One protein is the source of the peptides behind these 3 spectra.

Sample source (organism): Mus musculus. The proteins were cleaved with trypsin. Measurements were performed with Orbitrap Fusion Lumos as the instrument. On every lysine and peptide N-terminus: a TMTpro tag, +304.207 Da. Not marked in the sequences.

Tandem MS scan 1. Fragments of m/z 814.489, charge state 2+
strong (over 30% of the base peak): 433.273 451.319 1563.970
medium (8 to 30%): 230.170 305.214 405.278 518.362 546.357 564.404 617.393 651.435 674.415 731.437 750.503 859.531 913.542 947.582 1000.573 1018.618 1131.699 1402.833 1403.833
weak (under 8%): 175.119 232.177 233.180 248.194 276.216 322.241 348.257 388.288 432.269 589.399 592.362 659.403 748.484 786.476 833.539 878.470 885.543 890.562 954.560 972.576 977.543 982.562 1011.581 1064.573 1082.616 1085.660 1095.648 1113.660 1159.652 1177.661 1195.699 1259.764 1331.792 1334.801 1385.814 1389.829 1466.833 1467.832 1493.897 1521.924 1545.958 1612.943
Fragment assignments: y1 (451.319), y2 (564.404), y3 (651.435), y4 (750.503), y6 (954.560), y7 (1011.581), y8 (1082.616), y9 (1195.699), b1 (433.273), b2 (546.357), b3 (617.393), b4 (674.415), b5 (731.437), b6 (878.470), b7 (977.543), b8 (1064.573), b9 (1177.661), y5-CH4SO (833.539), y6-CH4SO (890.562), y7-CH4SO (947.582), y8-CH4SO (1018.618), y9-CH4SO (1131.699), b7-CH4SO (913.542), b8-CH4SO (1000.573), b9-CH4SO (1113.660), b9-H2O (1159.652), a1 (405.278), a2 (518.362), a3 (589.399), tag ion (305.214)
Proposed sequence: QLAGGM(ox)VSLK (prob. 0.99)

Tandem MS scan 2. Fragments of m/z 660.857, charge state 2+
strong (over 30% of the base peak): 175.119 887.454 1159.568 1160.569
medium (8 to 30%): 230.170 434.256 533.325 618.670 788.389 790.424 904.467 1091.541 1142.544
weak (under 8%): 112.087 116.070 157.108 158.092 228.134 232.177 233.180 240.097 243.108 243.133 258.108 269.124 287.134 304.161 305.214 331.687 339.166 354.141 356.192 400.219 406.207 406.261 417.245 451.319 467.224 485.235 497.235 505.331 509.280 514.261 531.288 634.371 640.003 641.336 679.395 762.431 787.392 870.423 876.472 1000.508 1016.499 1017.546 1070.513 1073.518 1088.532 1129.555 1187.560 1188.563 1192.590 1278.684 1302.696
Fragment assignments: y1 (175.119), y2 (304.161), y3 (417.245), y4 (531.288), y6 (788.389), y7 (887.454), b1 (434.256), b2 (533.325), b4 (790.424), b5 (904.467), b6 (1017.546), y1-H2O (157.108), y1-NH3 (158.092), y2-NH3 (287.134), y3-NH3 (400.219), y4-NH3 (514.261), y5-H2O (641.336), y7-NH3 (870.423), a1 (406.261), a2 (505.331), a3 (634.371), a4 (762.431), a5 (876.472), int NL (228.134), int EQ-H2O (240.097), int QN (243.108), int LE (243.133), int EQ (258.108), int QNL (356.192), int EQNL (485.235), immonium R-NH3 (112.087), tag ion (305.214)
Proposed sequence: EVEQNLER (prob. 0.99)

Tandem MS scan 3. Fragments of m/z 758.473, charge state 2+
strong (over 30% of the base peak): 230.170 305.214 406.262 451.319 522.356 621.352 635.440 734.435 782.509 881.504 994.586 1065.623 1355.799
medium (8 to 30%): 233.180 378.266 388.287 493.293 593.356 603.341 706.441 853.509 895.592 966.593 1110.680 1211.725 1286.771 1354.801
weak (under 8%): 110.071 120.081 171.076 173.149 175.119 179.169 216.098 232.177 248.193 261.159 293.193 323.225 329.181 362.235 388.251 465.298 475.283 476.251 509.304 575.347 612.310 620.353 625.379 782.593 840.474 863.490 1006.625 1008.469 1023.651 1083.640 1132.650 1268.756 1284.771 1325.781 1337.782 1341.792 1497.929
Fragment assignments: y1 (451.319), y2 (522.356), y3 (635.440), y4 (782.509), y5 (895.592), y6 (1023.651), y7 (1110.680), b1 (406.262), b2 (493.293), b3 (621.352), b4 (734.435), b5 (881.504), b6 (994.586), b7 (1065.623), y6-NH3 (1006.625), b2-H2O (475.283), b3-H2O (603.341), b5-H2O (863.490), a1 (378.266), a2 (465.298), a3 (593.356), a4 (706.441), a5 (853.509), a6 (966.593), int SQ (216.098), int IF (261.159), int SQI (329.181), int SQIF (476.251), immonium F (120.081), tag ion (305.214)
Proposed sequence: TSQIFLAK (prob. 0.99)

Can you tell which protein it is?
Microtubule-actin cross-linking factor 1, isoforms 1/2/3/4 (Macf1, Q9QXZ0).